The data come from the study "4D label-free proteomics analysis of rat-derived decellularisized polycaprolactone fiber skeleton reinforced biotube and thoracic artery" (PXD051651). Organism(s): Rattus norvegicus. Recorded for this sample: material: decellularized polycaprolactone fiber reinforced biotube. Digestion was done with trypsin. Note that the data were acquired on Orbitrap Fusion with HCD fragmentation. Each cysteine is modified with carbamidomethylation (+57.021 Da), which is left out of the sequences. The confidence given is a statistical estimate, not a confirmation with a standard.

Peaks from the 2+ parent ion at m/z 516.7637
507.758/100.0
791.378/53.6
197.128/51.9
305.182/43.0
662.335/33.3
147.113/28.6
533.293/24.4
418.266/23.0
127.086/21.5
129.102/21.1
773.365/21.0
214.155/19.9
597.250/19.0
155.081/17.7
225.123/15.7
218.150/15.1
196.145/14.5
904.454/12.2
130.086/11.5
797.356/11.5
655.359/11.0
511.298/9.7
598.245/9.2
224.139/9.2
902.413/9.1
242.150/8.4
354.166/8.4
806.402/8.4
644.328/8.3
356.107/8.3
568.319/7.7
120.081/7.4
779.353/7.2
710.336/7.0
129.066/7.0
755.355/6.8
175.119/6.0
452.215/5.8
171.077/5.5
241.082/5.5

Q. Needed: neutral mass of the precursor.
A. 1031.513 Da [(m/z − 1.00728) × 2].

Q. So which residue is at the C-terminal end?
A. That is lysine (K).

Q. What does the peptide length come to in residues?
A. The peptide is 9 residues long.

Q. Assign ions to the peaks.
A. 147.11 = y(1)+ | 218.15 = y(2)+ | 305.18 = y(3)+ | 418.27 = y(4)+ | 533.29 = y(5)+ | 662.34 = y(6)+ | 791.38 = y(7)+ | 904.45 = y(8)+ | 242.15 = b(2)+ | 129.10 = y(1)-H2O+ | 130.09 = y(1)-NH3+ | 644.33 = y(6)-H2O+ | 773.37 = y(7)-H2O+ | 224.14 = b(2)-H2O+ | 225.12 = b(2)-NH3+ | 354.17 = b(3)-NH3+ | 597.25 = b(5)-H2O+ | 710.34 = b(6)-H2O+ | 214.16 = a(2)+ | 507.76 = prec-H2O++

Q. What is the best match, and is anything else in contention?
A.
  QLEEDISAK: near certain, 99%

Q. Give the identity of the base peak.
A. Identity of m/z 507.758: prec-H2O++ - the whole peptide after loss of water.

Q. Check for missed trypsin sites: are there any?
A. No missed sites.

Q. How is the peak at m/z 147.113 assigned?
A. m/z 147.113 represents y(1)+, namely the last residue (K), charge 1+.

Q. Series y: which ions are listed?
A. y1, y2, y3, y4, y5, y6, y7 and y8.